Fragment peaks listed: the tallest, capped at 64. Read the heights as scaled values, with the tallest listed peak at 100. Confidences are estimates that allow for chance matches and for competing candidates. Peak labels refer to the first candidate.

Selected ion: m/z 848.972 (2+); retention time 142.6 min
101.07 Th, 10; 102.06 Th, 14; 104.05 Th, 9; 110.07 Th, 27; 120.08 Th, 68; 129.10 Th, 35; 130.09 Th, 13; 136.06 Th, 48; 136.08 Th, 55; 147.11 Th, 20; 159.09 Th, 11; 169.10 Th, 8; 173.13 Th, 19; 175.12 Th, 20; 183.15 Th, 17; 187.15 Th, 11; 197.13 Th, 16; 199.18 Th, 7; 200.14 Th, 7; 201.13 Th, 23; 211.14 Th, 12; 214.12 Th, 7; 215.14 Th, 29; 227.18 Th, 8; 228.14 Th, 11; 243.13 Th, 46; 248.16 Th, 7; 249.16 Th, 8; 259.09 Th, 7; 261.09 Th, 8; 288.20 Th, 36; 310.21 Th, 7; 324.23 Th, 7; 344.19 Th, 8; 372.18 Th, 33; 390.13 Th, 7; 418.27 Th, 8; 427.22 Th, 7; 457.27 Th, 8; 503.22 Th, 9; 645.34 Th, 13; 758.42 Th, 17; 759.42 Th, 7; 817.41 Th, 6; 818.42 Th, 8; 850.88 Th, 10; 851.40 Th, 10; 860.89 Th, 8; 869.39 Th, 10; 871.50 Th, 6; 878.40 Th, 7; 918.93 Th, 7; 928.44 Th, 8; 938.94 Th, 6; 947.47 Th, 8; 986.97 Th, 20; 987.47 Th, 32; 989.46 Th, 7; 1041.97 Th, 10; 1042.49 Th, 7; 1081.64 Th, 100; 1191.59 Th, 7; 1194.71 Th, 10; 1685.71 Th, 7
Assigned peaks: y1 at 175.12, y7 at 645.34, y8 at 758.42, y9 at 871.50, y11 at 1081.64, b2 at 243.13, b3 at 372.18, b4 at 503.22, a2 at 215.14, internal-LPL at 324.23, internal-EEM at 390.13, Imm-E at 102.06, Imm-M at 104.05
Best candidate: LEEMLPLILSSAGAPR
Posterior probability: 0.99
Modifications: none; Formula: C75H129N19O23S; Monoisotopic mass: 1695.9229 Da; Matched intensity: 30%; Bond coverage: 8 of 15; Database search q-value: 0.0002; Protein match: Gcn1p (GCN1, A0A1D8PIR2); Location: 1531-1546; Precursor neutral mass: 1695.929 Da; Residues whose order the peaks leave open: L1-E2, P6-L7, S10-P15

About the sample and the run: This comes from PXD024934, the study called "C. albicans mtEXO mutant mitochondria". The sample was prepared from Candida albicans. Experimental condition: material: isolated mitochondria; extract: FASP trypsin digest. Digest: trypsin. Fragmentation by HCD; spectra measured on LTQ Orbitrap Elite.